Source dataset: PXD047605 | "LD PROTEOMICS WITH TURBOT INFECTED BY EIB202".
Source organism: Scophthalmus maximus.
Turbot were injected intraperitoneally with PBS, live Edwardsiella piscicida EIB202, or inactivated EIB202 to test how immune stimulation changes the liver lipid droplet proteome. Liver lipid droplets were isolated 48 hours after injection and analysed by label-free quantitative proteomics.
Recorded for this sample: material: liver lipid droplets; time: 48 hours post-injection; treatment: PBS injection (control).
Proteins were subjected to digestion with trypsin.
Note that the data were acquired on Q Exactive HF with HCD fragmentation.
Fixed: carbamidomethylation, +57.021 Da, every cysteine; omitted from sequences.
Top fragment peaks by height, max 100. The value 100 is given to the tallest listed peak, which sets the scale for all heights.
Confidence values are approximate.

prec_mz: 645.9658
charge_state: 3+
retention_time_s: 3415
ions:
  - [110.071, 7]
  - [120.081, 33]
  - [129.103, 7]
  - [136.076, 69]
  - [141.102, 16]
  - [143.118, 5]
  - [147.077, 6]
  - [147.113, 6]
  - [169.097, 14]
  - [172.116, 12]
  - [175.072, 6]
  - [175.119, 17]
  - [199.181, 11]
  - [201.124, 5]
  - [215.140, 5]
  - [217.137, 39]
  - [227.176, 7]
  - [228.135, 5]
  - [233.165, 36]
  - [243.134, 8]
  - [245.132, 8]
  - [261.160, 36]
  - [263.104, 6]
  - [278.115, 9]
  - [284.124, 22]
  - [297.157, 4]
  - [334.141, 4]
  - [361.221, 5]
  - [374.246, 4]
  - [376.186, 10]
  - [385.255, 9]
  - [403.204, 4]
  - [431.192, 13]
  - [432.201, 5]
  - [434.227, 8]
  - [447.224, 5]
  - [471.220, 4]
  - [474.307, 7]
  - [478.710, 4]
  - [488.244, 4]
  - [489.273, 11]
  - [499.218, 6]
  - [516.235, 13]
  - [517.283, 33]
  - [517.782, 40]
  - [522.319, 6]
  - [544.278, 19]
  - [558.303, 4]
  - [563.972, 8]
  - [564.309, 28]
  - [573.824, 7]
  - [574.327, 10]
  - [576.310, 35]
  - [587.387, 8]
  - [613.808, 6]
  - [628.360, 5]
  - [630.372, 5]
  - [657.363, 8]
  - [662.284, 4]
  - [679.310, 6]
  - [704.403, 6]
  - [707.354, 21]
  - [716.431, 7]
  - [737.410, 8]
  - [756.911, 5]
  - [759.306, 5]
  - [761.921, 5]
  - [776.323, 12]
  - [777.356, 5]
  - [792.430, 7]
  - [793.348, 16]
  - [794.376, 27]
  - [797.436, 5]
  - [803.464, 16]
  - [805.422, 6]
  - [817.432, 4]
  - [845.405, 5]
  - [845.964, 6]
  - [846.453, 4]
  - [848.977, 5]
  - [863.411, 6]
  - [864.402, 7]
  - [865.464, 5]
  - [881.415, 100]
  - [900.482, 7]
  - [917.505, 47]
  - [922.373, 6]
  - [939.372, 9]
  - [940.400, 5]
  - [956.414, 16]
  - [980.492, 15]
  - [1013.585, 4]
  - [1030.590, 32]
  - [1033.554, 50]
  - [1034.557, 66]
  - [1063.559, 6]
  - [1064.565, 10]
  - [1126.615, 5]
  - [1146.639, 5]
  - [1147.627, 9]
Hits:
#1 SSNNIYNYVSSMSNSLR, very strong, 99%
Modifications: none
Calculated monoisotopic mass: 1934.8792 Da
Explained intensity: 31%
Bond coverage: 11 of 16
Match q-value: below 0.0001
Precursor neutral mass: 1934.876 Da
Stretches of unproven order: N3-I5, N14-L16
Marked peaks: 881.415 y_8; 136.076 imm. Y; 576.310 y_5; 794.376 y_7; 707.354 y_6; 175.119 y_1; 793.348 b_7; 956.414 b_8; 980.492 y_9; 516.235 b_5; 776.323 b_7-NH3; 489.273 y_4; 939.372 b_8-NH3; 864.402 y_8-NH3; 499.218 b_5-NH3; 175.072 b_2; 679.310 b_6; 147.077 a_2; 863.411 y_8-H2O; 432.201 y_8-H2O^2; 777.356 y_7-NH3; 488.244 a_5; 558.303 y_5-H2O; 662.284 b_6-NH3
Apparently also in the isolation window: MIPADFLIPAQSQHPIR (3+, m/z 645.35): 245.132 b_2; 385.255 y_3; 522.319 y_4; 737.410 y_6; 865.464 y_7; 1033.554 y_9; 1146.639 y_10